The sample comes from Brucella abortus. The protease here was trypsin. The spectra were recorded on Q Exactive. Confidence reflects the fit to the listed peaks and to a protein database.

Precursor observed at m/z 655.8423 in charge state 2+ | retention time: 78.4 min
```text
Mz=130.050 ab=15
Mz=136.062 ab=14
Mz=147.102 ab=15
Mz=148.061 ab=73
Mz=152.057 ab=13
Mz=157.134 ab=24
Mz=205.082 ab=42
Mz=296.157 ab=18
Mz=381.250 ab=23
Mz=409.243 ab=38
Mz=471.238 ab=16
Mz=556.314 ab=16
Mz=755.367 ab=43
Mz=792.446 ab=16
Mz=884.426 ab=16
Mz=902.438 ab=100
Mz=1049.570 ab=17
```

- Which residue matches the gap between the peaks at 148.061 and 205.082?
  A difference of 57.021 is observed; it matches glycine (G), residue mass 57.021.

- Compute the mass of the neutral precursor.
  Taking the proton mass 1.00728 off the m/z and then multiplying by 2 gives 1309.670 Da.

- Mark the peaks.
  148.061 (y1 +E); 205.082 (y2 +G); 755.367 (y8); 902.438 (y9 +F); 296.157 (b3 +(-17.03)-QLA); 409.243 (b4 +I); 556.314 (b5 +F); 792.446 (b7 +VH); 1049.570 (b10 +SLG); 130.050 (y1-H2O); 884.426 (y9-H2O); 381.250 (a4); 471.238 (int(FVHS))

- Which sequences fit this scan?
  (-17.03)-QLAIFVHSLGGGE
Match probability: 99%